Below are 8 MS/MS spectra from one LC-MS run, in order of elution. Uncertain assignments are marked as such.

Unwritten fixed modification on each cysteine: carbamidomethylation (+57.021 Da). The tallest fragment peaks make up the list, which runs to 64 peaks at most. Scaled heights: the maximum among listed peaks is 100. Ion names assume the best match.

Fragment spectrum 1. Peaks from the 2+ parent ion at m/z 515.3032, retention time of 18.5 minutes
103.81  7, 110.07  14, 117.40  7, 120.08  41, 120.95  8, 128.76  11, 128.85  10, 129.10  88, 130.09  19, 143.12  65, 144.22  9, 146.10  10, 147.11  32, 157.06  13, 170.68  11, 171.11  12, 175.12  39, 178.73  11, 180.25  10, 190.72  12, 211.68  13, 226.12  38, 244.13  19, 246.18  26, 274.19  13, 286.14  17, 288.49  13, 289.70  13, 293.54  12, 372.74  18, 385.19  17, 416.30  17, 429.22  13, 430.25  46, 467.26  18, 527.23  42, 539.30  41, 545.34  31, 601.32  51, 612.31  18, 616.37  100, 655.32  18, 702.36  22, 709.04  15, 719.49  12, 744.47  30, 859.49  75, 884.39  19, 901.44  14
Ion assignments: none made
Best hit: no confident match

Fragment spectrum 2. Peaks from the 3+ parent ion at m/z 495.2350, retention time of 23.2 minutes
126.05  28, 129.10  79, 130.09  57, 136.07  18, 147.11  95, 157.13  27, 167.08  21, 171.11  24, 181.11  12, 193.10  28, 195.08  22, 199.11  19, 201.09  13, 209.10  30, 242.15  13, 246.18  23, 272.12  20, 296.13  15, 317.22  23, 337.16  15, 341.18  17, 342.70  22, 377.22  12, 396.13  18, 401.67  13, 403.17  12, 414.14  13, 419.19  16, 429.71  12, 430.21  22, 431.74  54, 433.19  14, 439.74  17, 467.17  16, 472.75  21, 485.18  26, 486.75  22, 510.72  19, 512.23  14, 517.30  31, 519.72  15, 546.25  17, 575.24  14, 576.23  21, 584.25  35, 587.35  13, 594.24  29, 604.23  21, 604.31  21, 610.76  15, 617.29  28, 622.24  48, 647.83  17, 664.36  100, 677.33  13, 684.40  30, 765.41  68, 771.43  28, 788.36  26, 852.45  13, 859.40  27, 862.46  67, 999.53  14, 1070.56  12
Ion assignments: {"y1": 147.11, "y2": 246.18, "y3": 317.22, "y5": 517.30, "y6": 664.36, "y7": 765.41, "y8": 862.46, "y8²⁺": 431.74, "y9": 999.53, "y10": 1070.56, "y11²⁺": 604.31, "y12²⁺": 647.83, "b3": 414.14, "b4": 485.18, "b5": 622.24, "b9²⁺": 519.72, "b10²⁺": 584.25, "y1-H2O": 129.10, "y1-NH3": 130.09, "b3-H2O": 396.13, "b4-H2O": 467.17, "b5-H2O": 604.23, "b7-H2O²⁺": 401.67, "b9-H2O²⁺": 510.72, "b10-H2O²⁺": 575.24, "b11-H2O²⁺": 610.76, "a5": 594.24, "internal AV": 171.11, "internal HA-CO": 181.11, "internal PT": 199.11, "internal AE": 201.09, "internal HA": 209.10, "internal AEA": 272.12, "internal SHA": 296.13, "internal FAEA": 419.19, "internal SHAH": 433.19, "internal PTFAE": 546.25, "internal PTFAEA": 617.29}
Best hit: [+42.0106]-M[+15.9949]SHAHPTFAEAVK (90%)
PTMs: acetylation on the N-terminus and oxidation on M1

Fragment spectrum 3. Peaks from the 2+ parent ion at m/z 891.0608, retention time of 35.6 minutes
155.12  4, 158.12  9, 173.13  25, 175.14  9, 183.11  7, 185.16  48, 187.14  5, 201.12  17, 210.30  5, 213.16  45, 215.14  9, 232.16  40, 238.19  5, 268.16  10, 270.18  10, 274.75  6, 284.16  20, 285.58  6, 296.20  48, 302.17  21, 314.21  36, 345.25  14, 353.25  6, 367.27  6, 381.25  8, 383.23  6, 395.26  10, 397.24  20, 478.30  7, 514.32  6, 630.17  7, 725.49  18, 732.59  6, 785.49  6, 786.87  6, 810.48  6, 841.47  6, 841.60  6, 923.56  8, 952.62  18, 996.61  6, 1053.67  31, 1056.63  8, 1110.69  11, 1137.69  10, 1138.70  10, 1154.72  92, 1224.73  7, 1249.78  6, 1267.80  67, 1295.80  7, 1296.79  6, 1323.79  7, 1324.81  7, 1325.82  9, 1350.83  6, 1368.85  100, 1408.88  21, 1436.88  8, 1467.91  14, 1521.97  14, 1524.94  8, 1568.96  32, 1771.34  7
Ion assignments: none made
Best hit: none found

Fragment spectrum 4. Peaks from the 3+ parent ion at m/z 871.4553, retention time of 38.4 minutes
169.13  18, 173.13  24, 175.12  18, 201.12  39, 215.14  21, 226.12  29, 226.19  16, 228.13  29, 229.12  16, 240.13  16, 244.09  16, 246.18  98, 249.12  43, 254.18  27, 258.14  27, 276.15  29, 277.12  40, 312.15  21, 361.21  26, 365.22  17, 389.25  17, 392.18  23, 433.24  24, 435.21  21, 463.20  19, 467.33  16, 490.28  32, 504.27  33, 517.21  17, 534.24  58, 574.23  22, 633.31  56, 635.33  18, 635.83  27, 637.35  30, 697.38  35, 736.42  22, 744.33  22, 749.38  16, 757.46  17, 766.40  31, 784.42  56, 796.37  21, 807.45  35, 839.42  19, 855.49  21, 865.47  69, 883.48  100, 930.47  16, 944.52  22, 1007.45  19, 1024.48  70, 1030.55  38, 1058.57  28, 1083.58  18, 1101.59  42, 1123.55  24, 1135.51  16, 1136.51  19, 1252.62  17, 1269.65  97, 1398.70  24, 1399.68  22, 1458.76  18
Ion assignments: {"y2": 246.18, "y3": 361.21, "y5": 637.35, "y6": 736.42, "y7": 807.45, "y8": 944.52, "y9": 1058.57, "y11": 1269.65, "y11²⁺": 635.33, "y12": 1398.70, "b2": 254.18, "b6": 697.38, "b7": 784.42, "b8": 883.48, "b9": 1030.55, "b10": 1101.59, "y11-NH3": 1252.62, "b3-NH3": 365.22, "b7-H2O": 766.40, "b8-H2O²⁺": 433.24, "b10-H2O": 1083.58, "b17-NH3²⁺": 930.47, "a2": 226.19, "a8": 855.49, "internal LS-CO": 173.13, "internal LS": 201.12, "internal VQ": 228.13, "internal LD": 229.12, "internal YLD": 392.18, "internal PNNH": 463.20, "internal PNNHA": 534.24, "internal PNNHAV": 633.31, "y11²⁺ 13C": 635.83}
Best hit: [+26.0157]-KVQLSDSVFAIEPNNHAVYLDVK (90%)
PTMs: an acetaldehyde adduct on the N-terminus

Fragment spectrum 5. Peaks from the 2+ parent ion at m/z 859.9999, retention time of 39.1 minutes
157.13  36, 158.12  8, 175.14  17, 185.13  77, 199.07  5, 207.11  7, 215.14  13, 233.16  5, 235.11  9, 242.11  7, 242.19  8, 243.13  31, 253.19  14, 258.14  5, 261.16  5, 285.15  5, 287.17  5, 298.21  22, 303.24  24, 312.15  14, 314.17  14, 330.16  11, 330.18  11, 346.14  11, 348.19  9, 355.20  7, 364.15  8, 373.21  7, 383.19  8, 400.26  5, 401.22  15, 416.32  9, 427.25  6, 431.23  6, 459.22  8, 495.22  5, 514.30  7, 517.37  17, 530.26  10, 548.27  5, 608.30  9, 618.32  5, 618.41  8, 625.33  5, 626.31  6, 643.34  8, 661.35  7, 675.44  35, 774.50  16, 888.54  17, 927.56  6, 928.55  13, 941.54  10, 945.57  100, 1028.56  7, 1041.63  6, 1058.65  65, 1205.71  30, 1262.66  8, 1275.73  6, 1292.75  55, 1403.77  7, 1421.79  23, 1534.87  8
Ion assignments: {"y1": 175.14, "y2": 303.24, "y3": 416.32, "y4": 517.37, "y5": 618.41, "y6": 675.44, "y7": 774.50, "y8": 888.54, "y9": 945.57, "y10": 1058.65, "y11": 1205.71, "y12": 1292.75, "y13": 1421.79, "y14": 1534.87, "b2": 185.13, "b3": 298.21, "b4": 427.25, "b6": 661.35, "y1-NH3": 158.12, "y9-H2O": 927.56, "y9-NH3": 928.55, "y10-NH3": 1041.63, "y12-NH3": 1275.73, "y13-H2O": 1403.77, "b6-H2O": 643.34, "a2": 157.13, "internal SF-CO": 207.11, "internal TL": 215.14, "internal FL-CO": 233.16, "internal SF": 235.11, "internal LK": 242.19, "internal LE": 243.13, "internal VGT": 258.14, "internal FL": 261.16, "internal LGN": 285.15, "internal LES-H2O": 312.15, "internal ALE": 314.17, "internal LES": 330.16, "internal SFL-H2O": 330.18, "internal ESF-H2O": 346.14, "internal SFL": 348.19, "internal ESF": 364.15, "internal GTTL": 373.21}
Best hit: LALESFLGNVGTTLKK[+28.0313] (90%)
PTMs: dimethylation on K16

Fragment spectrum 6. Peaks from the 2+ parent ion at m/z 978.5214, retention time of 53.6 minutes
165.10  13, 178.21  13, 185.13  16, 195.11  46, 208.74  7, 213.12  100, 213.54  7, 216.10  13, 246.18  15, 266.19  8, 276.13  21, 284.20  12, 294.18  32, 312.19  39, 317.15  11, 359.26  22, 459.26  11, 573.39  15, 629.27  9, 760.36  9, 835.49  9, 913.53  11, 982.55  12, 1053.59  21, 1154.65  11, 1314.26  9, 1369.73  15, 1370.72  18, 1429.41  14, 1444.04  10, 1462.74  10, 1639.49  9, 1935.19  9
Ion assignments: {"y2": 246.18, "y3": 359.26, "y5": 573.39, "y7": 835.49, "y8": 982.55, "y9": 1053.59, "y10": 1154.65, "y12": 1369.73, "b2": 213.12, "b3": 312.19, "b4": 459.26, "b2-H2O": 195.11, "b3-H2O": 294.18, "a2": 185.13, "a3": 284.20, "internal TN": 216.10, "internal FQ": 276.13, "internal TNT": 317.15, "y12 13C": 1370.72}
Best hit: [+42.0106]-LGVFQTNTAFFDTILVK (85%)
PTMs: acetylation on the N-terminus

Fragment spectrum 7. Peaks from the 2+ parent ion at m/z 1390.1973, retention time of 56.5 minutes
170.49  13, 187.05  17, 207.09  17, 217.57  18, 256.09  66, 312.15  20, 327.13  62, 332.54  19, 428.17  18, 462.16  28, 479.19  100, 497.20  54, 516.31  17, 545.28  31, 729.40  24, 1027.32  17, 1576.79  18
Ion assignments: {"y4": 545.28, "y6": 729.40, "b2": 256.09, "b3": 327.13, "b4": 428.17, "b5-H2O": 497.20, "internal PDV": 312.15}
Best hit: [+26.0157]-DNATSIPDVFYAVYQNIIAINHFK (40%)

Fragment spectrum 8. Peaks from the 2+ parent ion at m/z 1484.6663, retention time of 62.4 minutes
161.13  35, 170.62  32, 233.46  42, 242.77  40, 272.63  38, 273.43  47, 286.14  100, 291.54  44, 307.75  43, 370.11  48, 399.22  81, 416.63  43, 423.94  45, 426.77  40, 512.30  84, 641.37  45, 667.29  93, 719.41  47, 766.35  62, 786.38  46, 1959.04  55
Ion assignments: {"y5": 667.29, "y6": 766.35, "b3": 286.14, "b4": 399.22, "b5": 512.30}
Best hit: DVALLIDGEESWMQDAADELVTEMMR with an M+1 precursor (60%)

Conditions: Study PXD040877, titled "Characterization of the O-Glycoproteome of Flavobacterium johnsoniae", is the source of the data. Source species: Flavobacterium johnsoniae UW101. Digest: trypsin. Spectrometer: Orbitrap Fusion Lumos.